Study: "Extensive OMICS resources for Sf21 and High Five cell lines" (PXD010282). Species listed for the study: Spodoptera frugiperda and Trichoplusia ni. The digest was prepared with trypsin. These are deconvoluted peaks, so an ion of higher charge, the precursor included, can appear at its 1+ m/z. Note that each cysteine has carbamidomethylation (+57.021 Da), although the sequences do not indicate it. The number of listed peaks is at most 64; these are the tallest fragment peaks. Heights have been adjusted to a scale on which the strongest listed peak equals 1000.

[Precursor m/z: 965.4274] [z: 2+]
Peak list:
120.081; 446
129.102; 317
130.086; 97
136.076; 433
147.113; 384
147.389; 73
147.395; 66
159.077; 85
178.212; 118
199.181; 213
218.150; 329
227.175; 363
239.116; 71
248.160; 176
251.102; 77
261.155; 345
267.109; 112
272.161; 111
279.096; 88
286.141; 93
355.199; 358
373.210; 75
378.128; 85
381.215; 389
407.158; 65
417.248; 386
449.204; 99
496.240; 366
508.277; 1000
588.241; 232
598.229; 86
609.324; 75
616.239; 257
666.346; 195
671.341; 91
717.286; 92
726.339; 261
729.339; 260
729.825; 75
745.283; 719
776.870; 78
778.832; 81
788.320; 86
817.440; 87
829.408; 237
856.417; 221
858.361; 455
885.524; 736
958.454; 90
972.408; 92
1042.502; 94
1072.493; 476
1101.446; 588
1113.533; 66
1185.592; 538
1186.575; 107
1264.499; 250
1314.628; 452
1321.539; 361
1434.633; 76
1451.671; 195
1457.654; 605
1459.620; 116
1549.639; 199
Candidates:
* DDFTHELNEYGIDYAK	confident, 99%
Mods: none; Calculated mass: 1928.8428 Da; Precursor mass error: -1.3 ppm; Share of listed intensity explained: 61%; Bond coverage: 13 of 15
Identified fragments:
Imm-F 120.081
y1-H2O 129.102
y1-NH3 130.086
Imm-Y 136.076
y1 147.113
y2 218.150
int. TH 239.116
int. DY-CO 251.102
int. HE 267.109
int. DY 279.096
int. GID 286.141
b3 378.128
y3 381.215
int. NEY 407.158
int. YGID 449.204
y4 496.240
a5 588.241
b5-H2O 598.229
y5 609.324
b5 616.239
y6 666.346
a6 717.286
y12++ 726.339
b6 745.283
y13++ 776.870
y7 829.408
b7 858.361
y8 958.454
b8 972.408
y9 1072.493
b9 1101.446
y10 1185.592
b10 1264.499
y11 1314.628
b11 1321.539
b12 1434.633
y12 1451.671
b13 1549.639